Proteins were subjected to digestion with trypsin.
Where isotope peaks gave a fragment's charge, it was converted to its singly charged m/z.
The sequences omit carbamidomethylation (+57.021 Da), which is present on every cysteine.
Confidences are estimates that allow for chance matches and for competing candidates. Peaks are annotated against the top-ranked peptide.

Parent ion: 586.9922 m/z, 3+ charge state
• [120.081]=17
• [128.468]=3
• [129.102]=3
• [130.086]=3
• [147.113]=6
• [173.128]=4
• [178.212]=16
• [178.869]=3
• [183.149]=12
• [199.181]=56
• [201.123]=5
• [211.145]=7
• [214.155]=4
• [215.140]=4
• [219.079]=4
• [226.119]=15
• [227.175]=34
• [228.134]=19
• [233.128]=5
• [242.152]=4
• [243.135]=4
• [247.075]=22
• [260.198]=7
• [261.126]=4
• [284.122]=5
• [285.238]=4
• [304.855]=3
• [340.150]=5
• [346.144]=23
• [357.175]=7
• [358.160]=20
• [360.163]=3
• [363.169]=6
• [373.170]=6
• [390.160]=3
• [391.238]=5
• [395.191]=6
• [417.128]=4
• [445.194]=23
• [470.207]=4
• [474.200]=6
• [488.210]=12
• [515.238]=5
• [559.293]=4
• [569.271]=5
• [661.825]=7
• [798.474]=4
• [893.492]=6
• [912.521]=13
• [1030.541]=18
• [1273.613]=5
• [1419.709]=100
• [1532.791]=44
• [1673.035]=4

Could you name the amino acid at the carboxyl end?
Lysine [K].

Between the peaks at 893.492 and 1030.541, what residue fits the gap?
A gap of 137.049 fits histidine (H), residue mass 137.059.

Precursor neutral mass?
The m/z less the proton mass (1.00728), all multiplied by 3, is 1757.955 Da.

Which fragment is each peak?
y1 +K 147.113 | y2 +L 260.198 | y3 +M 391.238 | y8 893.492 | y9 +H 1030.541 | y11++ +YE 661.825 | y12 +P 1419.709 | y13 +L 1532.791 | b2 +II 227.175 | y1-H2O 129.102 | y1-NH3 130.086 | a2 199.181 | internal-LP-CO 183.149 | internal-LP 211.145 | F immonium 120.081

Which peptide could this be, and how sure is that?
IILPYEHFANAVMLK
Match confidence: confident
Competing matches: none

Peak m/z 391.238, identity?
The peak at m/z 391.238 is assigned to y3, which represents the last 3 residues (MLK), charge 1+.